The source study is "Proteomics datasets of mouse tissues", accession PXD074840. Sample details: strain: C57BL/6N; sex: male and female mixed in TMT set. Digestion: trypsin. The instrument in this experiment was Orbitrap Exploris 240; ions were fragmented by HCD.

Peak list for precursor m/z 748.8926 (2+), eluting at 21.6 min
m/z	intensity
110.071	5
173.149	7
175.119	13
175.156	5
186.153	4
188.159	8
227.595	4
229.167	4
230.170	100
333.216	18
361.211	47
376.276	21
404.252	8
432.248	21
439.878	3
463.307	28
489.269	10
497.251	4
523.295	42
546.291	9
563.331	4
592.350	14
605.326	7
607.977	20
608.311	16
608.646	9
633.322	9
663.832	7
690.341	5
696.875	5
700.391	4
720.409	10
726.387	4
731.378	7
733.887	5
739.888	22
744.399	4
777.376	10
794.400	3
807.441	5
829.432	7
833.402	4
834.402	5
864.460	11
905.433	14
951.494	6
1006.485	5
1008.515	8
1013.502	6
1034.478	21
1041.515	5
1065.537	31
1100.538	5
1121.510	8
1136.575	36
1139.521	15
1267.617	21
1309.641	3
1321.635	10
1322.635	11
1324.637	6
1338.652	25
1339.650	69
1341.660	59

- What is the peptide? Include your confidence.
  [TMT6plex]-MAGGSGSQESK[TMT6plex] - 99%

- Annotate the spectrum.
  whole tag at 230.170, a1 at 333.216, b1 at 361.211, y1 at 376.276, a2 at 404.252, b2 at 432.248, y2 at 463.307, b3 at 489.269, b4 at 546.291, y3 at 592.350, a5 at 605.326, b5 at 633.322, b6 at 690.341, y4 at 720.409, precursor-H2O²⁺ at 739.888, b7 at 777.376, y5 at 807.441, y6 at 864.460, b8 at 905.433, y7 at 951.494, a9 at 1006.485, y8 at 1008.515, b9 at 1034.478, y9 at 1065.537, b10 at 1121.510, y10 at 1136.575

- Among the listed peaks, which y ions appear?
  y1, y2, y3, y4, y5, y6, y7, y8, y9 and y10.

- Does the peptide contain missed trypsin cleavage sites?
  Zero.